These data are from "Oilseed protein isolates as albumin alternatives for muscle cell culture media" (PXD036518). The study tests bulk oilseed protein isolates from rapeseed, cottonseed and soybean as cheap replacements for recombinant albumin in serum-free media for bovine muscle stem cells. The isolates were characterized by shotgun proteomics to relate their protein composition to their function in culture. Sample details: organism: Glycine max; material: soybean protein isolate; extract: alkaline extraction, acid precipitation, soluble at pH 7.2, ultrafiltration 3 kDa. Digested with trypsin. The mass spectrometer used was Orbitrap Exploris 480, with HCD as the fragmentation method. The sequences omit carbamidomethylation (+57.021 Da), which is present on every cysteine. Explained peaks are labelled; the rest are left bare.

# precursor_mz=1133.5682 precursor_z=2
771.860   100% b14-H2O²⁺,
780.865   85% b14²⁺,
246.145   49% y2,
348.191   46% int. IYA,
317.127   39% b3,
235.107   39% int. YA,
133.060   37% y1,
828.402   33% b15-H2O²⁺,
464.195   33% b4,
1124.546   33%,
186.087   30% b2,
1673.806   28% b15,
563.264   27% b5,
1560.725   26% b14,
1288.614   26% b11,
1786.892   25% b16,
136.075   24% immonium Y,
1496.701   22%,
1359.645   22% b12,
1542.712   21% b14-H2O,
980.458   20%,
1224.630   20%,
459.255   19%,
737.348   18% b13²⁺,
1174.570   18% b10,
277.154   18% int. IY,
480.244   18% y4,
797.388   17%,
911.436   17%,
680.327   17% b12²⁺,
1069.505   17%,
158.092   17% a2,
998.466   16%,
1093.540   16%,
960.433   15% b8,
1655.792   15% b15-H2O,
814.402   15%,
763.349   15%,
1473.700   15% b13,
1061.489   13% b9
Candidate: NAMFVPHYTLNANSIIYALN
Confidence: very high, 99%
PTMs: none
Molecular formula: C104H156N26O29S
Theoretical neutral mass: 2265.1252 Da
Mass error: -1.5 ppm
Intensity explained: 79%
From protein: Glycinin G2 (GY2, P04405)
Position in protein: 357-376
Taxon: Glycine max
Precursor neutral mass: 2265.122 Da
Order not fixed by the main ion series: N1-A2, P6-Y8, Y17-A18